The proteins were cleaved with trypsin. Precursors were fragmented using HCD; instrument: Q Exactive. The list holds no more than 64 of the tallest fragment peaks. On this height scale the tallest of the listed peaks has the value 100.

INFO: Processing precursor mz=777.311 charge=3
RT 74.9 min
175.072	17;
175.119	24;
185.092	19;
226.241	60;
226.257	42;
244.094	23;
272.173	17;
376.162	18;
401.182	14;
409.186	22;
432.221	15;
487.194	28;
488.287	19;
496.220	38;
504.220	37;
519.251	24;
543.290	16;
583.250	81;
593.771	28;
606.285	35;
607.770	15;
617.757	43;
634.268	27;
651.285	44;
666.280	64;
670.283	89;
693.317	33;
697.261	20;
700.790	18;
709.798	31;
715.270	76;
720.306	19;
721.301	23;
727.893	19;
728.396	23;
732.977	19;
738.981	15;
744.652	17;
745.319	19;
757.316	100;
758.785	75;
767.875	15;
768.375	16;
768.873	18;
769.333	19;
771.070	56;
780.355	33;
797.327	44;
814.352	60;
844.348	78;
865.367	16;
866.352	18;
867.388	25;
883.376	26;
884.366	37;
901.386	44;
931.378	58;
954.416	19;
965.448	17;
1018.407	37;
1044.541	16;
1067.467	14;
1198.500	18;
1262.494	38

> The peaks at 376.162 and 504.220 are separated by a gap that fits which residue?
The residue mass of glutamine (Q) is 128.059, which matches the gap of 128.058.

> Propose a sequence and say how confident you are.
  FGGNQFYSPS(ph)FSSSSSSSSM(ox)R, probability 95%

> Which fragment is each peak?
internal-SS	175.07
y1	175.12
internal-SP	185.09
b4	376.16
y3	409.19
y4-CH4SO	432.22
b5-NH3	487.19
y4	496.22
b5	504.22
y5-CH4SO	519.25
y5	583.25
y6-CH4SO	606.29
y12-H3PO4^2	617.76
b6-NH3	634.27
b6	651.29
y13-H3PO4^2	666.28
y6	670.28
y7-CH4SO	693.32
y14-H3PO4^2	709.80
y13^2	715.27
parent-H3PO4^3	744.65
y7	757.32
y14^2	758.79
b7-NH3	797.33
b7	814.35
y8	844.35
b8-H2O	883.38
b8-NH3	884.37
b8	901.39
y9	931.38
y10-CH4SO	954.42
y10	1018.41
b10-H3PO4	1067.47

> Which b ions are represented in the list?
b4, b5, b6, b7 and b8.

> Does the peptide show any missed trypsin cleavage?
No, none.

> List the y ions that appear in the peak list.
y1, y3, y4, y5, y6, y7, y8, y9, y10, y13 and y14.

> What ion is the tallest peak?
For m/z 757.316, the assignment is y7: the last 7 residues (SSSSSMR), charge 1+.